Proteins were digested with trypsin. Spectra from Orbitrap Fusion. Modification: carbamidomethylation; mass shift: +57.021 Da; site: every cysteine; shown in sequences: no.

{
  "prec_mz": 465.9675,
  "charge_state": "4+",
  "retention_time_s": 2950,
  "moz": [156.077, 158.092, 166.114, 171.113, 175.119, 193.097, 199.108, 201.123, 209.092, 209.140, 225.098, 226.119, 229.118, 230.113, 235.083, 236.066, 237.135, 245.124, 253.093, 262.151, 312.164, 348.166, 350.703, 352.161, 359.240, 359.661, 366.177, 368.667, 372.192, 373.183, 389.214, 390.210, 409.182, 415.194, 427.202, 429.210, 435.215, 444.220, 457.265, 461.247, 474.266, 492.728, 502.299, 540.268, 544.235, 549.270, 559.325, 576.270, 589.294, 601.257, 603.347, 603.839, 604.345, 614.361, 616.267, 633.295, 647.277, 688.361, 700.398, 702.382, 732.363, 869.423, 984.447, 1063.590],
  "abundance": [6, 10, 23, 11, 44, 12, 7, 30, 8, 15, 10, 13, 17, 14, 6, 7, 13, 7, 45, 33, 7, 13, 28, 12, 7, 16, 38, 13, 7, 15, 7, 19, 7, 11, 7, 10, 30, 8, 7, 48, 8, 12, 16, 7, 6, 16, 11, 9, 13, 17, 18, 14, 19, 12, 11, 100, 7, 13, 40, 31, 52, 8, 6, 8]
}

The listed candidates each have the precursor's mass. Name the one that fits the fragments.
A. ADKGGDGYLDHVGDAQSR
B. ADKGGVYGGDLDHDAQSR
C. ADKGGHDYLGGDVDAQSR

The answer is A.

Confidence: firm
Explained peaks: 158.092 (y1-NH3+), 175.119 (y1+), 201.123 (int(LD-CO)), 209.140 (int(HV-CO)), 225.098 (int(DH-CO)), 229.118 (int(LD)), 237.135 (int(HV)), 245.124 (y2-NH3+), 253.093 (int(DH)), 262.151 (y2+), 352.161 (int(DHV)), 366.177 (int(LDH)), 372.192 (b4+), 373.183 (y3-NH3+), 390.210 (y3+), 409.182 (int(DHVG)), 429.210 (b5+), 435.215 (y8++), 444.220 (y4-NH3+), 461.247 (y4+), 492.728 (y9++), 540.268 (y10-H2O++), 544.235 (b6+), 549.270 (y10++), 576.270 (y5+), 601.257 (b7+), 616.267 (y6-NH3+), 633.295 (y6+), 732.363 (y7+), 869.423 (y8+), 984.447 (y9+)
Looks chimeric with: TQIDDAIR, charge 2, m/z 466.25; its peaks: 230.113 (b2+), 359.240 (y3+), 474.266 (y4+), 589.294 (y5+), 702.382 (y6+)